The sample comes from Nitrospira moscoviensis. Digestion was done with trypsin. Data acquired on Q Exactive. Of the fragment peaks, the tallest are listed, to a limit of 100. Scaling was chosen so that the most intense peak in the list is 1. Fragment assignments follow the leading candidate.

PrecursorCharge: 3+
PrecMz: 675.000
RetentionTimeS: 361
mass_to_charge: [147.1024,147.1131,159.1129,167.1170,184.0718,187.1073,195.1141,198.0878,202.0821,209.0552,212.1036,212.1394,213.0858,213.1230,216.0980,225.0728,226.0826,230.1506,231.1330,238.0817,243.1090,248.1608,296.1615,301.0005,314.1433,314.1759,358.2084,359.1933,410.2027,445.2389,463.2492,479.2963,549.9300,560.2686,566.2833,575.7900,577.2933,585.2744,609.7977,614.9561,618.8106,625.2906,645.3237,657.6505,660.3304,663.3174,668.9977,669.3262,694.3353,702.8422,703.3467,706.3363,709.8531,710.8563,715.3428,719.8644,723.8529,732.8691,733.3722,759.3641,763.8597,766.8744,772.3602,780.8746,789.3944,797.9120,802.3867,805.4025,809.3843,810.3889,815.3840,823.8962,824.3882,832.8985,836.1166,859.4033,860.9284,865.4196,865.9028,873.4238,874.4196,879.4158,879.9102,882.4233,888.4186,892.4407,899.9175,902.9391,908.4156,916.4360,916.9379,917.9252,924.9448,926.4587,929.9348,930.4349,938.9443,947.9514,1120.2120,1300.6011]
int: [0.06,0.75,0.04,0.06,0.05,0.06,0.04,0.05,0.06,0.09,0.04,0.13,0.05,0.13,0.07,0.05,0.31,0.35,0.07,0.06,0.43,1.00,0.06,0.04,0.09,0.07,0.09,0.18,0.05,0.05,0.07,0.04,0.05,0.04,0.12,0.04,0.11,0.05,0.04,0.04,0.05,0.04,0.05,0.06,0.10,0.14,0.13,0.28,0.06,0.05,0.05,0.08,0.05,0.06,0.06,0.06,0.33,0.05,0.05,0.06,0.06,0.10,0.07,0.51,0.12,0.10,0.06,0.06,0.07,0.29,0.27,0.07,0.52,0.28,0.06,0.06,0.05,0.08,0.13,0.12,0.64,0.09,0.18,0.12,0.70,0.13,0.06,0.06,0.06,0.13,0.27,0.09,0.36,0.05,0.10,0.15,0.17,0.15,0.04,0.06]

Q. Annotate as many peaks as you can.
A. 147.1131 y1 | 248.1608 y2 | 463.2492 y4 | 577.2933 y5 | 706.3363 y6 | 805.4025 y7 | 892.4407 y8 | 719.8644 y13^2 | 797.9120 y14^2 | 243.1090 b2 | 314.1433 b3 | 585.2744 b5 | 566.2833 b10^2 | 609.7977 b11^2 | 723.8529 b13^2 | 780.8746 b14^2 | 824.3882 b15^2 | 888.4186 b16^2 | 938.9443 b17^2 | 230.1506 y2-H2O | 231.1330 y2-NH3 | 358.2084 y3-H2O | 359.1933 y3-NH3 | 445.2389 y4-H2O | 560.2686 y5-NH3 | 874.4196 y8-H2O | 710.8563 y13-H2O^2 | 789.3944 y14-NH3^2 | 882.4233 y16-NH3^2 | 226.0826 b2-NH3 | 715.3428 b13-NH3^2 | 772.3602 b14-NH3^2 | 815.3840 b15-H2O^2 | 879.4158 b16-H2O^2 | 879.9102 b16-NH3^2 | 929.9348 b17-H2O^2 | 930.4349 b17-NH3^2 | 668.9977 precursor-H2O^3 | 669.3262 precursor-NH3^3 | 159.1129 int SV-CO | 184.0718 int NS-H2O | 187.1073 int SV | 198.0878 int SQ-H2O | 202.0821 int NS | 216.0980 int SQ

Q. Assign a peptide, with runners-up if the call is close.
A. NQADRSTTTRSVENSQTK
Est. probability: 99%
Close rivals: -

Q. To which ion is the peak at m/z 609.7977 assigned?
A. The ion at m/z 609.7977 is b11^2, corresponding to the first 11 residues (NQADRSTTTRS), charge 2+.